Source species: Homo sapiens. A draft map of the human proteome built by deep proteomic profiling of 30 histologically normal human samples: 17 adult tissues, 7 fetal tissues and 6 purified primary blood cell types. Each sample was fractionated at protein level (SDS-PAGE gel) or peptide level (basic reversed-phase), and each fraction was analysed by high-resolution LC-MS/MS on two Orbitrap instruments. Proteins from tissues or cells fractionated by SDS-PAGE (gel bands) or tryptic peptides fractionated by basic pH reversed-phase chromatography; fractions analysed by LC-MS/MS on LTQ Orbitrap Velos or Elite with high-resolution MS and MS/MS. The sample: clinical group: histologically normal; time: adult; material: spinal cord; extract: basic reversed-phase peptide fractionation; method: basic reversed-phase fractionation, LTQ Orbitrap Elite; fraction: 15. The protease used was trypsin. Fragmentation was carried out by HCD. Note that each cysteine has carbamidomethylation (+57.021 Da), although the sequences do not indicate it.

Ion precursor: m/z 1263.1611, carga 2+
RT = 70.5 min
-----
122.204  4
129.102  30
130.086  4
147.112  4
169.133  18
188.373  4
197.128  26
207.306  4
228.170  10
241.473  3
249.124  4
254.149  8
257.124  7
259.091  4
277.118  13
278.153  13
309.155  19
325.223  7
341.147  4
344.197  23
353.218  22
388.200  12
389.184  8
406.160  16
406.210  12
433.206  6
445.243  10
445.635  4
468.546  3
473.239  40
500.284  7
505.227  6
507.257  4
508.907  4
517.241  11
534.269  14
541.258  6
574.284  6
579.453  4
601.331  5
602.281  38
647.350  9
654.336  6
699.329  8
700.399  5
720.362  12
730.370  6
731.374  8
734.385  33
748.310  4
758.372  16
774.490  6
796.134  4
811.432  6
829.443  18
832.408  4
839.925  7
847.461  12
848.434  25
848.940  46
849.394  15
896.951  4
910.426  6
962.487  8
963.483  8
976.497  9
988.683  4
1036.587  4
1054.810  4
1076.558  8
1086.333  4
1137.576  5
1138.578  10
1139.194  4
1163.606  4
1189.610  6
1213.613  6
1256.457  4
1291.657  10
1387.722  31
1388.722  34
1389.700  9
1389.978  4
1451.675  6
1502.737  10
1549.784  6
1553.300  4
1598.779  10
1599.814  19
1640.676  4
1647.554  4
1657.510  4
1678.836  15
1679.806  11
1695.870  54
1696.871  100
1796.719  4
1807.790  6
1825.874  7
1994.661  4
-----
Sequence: VKPVFEEPPN(deam)PTNVEISLQQMK (fair, 80%); VKPVFEEPPNPTN(deam)VEISLQQMK (speculative, 5%)
These differ only in where the modification sits.
Protein's organism: Homo sapiens
Annotated peaks under the best match:
129.10,y1-H2O
130.09,y1-NH3
147.11,y1
228.17,b2
278.15,y2
325.22,b3
344.20,PVF internal
388.20,y3-H2O
389.18,y3-NH3
406.16,FEE internal
406.21,y3
473.24,PVFE internal
505.23,VFEE internal
517.24,y4-NH3
534.27,y4
541.26,PTNVE internal
602.28,PVFEE internal
647.35,y5
699.33,PVFEEP internal
700.40,b6
734.39,y6
811.43,b7-H2O
829.44,b7
839.93,b15++
847.46,y7
848.94,y15++
976.50,y8
1138.58,b10
1189.61,y10
1213.61,y21++
1387.72,y12
1388.72,y12 isotope
1502.74,y13
1549.78,b14
1599.81,y14
1678.84,b15
1679.81,y15-NH3
1696.87,y15
1825.87,y16